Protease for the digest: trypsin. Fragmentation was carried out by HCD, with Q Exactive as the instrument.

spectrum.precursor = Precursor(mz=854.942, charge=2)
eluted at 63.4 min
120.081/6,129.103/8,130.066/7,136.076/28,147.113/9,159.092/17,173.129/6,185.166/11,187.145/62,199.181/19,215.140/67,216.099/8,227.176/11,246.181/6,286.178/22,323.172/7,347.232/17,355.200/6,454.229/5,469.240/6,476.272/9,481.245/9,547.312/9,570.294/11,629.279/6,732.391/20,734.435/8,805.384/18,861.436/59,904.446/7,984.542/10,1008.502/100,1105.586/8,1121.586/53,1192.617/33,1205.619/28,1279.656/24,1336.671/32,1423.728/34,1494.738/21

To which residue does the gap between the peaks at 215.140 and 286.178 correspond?
A residue mass of 71.037, that of alanine (A), matches the observed gap of 71.038.

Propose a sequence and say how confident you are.
TLASGSALFENAAETVK
Conf.: 99%

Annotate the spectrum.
{"120.081": "Imm-F", "129.103": "y1-H2O", "147.113": "y1", "187.145": "a2", "215.140": "b2", "216.099": "int(ASG)", "246.181": "y2", "286.178": "b3", "347.232": "y3", "355.200": "b4-H2O", "476.272": "y4", "547.312": "y5", "570.294": "b7-H2O", "732.391": "y7", "861.436": "y8", "1008.502": "y9", "1121.586": "y10", "1192.617": "y11", "1279.656": "y12", "1336.671": "y13", "1423.728": "y14", "1494.738": "y15"}

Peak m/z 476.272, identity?
The signal at m/z 476.272 is annotated y4: the last 4 residues (ETVK), charge 1+.

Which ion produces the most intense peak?
m/z 1008.502 is y9: the last 9 residues (FENAAETVK), charge 1+.

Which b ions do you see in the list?
b2 and b3.